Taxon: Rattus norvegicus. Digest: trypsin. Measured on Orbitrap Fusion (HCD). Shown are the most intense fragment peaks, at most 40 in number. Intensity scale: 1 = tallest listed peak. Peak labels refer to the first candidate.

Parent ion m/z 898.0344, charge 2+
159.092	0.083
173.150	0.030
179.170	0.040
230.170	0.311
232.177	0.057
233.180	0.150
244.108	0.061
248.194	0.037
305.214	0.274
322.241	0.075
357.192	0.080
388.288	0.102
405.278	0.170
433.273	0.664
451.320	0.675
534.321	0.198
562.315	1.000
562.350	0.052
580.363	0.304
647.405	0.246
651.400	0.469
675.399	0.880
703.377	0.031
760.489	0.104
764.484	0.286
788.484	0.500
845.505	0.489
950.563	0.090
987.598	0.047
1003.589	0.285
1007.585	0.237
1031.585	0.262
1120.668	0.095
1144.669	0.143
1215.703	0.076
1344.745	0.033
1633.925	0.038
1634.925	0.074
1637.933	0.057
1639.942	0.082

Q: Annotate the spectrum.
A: 451.320: y1 | 580.363: y2 | 651.400: y3 | 764.484: y4 | 950.563: y5 | 1007.585: y6 | 1120.668: y7 | 433.273: b1 | 562.315: b2 | 675.399: b3 | 788.484: b4 | 845.505: b5 | 1031.585: b6 | 1144.669: b7 | 1215.703: b8 | 1344.745: b9 | 562.350: y2-H2O | 405.278: a1 | 534.321: a2 | 647.405: a3 | 760.489: a4 | 1003.589: a6 | 244.108: int. GW | 357.192: int. LGW | 159.092: imm(W) | 305.214: tag ion

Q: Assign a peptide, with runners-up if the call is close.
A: (+304.21)-QELLGWLAEK(+304.21), 99%

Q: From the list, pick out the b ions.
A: b1, b2, b3, b4, b5, b6, b7, b8 and b9.

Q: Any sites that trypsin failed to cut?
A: No.